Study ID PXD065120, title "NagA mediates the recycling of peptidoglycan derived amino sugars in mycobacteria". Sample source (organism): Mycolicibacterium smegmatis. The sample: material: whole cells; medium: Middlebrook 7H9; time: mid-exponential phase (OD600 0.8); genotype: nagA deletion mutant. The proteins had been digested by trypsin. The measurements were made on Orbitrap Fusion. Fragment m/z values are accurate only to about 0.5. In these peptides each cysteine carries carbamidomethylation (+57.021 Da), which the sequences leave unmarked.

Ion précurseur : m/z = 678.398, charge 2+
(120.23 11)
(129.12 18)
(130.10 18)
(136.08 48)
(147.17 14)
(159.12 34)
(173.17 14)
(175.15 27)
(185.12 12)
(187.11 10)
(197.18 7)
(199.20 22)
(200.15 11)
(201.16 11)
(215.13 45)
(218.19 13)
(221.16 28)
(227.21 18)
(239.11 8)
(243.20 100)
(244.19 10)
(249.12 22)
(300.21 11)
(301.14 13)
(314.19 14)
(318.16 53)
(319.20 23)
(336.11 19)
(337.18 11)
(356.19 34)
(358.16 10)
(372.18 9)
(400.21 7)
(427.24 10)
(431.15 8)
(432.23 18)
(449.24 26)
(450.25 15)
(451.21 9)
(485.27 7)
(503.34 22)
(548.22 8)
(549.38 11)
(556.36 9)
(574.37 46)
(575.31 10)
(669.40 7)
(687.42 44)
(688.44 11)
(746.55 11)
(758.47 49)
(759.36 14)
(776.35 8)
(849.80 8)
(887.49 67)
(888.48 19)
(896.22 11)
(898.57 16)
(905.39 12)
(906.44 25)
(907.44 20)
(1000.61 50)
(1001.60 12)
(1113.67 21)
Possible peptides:
  LEILEAIAATGVR | almost certain
Formula: C60H106N16O19; Calculated monoisotopic mass: 1354.7820 Da; Intensity explained: 48%; Cleavages seen: 9 of 12; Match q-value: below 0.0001; Protein: 3-hydroxy-3-methylglutaryl-CoA lyase (MSMEG_2072, A0QU45)
What each peak is:
- y1, 175.15
- y4, 432.23
- y5, 503.34
- y6, 574.37
- y7, 687.42
- y8, 758.47
- y9, 887.49
- y10, 1000.61
- y11, 1113.67
- b2, 243.20
- b3, 356.19
- y3-17, 314.19
- y5-18, 485.27
- y6-18, 556.36
- y11-18(2+), 548.22
- a2, 215.13
- y6 isotope, 575.31
- y7 isotope, 688.44
- y8 isotope, 759.36
- y9 isotope, 888.48
- y10 isotope, 1001.60